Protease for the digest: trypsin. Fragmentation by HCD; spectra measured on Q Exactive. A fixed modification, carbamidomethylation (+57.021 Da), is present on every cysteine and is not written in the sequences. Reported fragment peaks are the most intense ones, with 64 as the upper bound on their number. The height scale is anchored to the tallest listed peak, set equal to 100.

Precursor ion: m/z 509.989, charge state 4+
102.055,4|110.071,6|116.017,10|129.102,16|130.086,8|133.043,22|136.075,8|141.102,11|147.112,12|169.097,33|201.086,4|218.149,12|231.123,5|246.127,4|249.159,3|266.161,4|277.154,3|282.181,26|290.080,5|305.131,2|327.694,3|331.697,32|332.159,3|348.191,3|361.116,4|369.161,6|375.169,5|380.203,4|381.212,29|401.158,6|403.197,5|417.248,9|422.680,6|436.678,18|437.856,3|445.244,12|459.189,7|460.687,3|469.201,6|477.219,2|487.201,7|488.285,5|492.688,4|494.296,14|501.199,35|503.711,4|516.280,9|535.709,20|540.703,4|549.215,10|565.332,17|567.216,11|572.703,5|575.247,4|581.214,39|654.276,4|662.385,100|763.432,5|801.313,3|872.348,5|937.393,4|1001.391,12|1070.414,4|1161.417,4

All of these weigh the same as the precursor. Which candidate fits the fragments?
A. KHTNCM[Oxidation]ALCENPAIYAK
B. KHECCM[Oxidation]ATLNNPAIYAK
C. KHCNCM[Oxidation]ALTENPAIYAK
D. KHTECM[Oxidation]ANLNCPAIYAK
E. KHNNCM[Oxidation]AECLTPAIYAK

Answer: E

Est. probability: 99%
Identified fragments:
mz,ion
147.112,y1
218.149,y2
381.212,y3
494.296,y4
565.332,y5
662.385,y6
331.697,y6 2+
763.432,y7
266.161,b2
380.203,b3
654.276,b5
801.313,b6
401.158,b6 2+
872.348,b7
436.678,b7 2+
1001.391,b8
501.199,b8 2+
1161.417,b9
581.214,b9 2+
459.189,b11 3+
129.102,y1-H2O
130.086,y1-NH3
477.219,b4-NH3
937.393,b8-CH4SO
492.688,b8-NH3 2+
572.703,b9-NH3 2+
141.102,PA-CO internal
169.097,PA internal
201.086,AE internal
249.159,IY-CO internal
277.154,IY internal
282.181,PAI internal
290.080,EC internal
348.191,AIY internal
361.116,AEC internal
375.169,CLT internal
445.244,PAIY internal
516.280,PAIYA internal
102.055,imm E
110.071,imm H
133.043,imm C(cam)
136.075,imm Y